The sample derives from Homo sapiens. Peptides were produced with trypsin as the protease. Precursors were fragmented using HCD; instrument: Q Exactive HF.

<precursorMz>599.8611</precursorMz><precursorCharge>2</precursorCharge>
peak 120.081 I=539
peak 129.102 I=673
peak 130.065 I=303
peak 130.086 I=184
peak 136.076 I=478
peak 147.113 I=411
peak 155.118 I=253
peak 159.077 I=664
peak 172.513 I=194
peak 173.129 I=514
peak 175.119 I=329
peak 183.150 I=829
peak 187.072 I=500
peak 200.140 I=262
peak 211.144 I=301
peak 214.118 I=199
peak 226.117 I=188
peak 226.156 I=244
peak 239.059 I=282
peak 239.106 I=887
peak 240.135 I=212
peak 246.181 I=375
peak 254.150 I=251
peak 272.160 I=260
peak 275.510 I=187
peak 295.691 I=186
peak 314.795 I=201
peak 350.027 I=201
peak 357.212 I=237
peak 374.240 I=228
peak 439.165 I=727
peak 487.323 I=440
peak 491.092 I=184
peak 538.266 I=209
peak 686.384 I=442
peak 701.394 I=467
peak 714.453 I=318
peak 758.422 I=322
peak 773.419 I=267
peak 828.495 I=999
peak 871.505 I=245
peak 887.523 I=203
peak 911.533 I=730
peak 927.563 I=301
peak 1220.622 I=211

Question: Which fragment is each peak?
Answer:
* 129.102 = y1-18
* 130.086 = y1-17
* 147.113 = y1
* 246.181 = y2
* 254.150 = b3-18
* 272.160 = b3
* 357.212 = y3-17
* 374.240 = y3
* 487.323 = y4
* 714.453 = y6
* 828.495 = y7
* 927.563 = y8

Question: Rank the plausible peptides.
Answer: LGTVNNIIQVK (prob. 99%)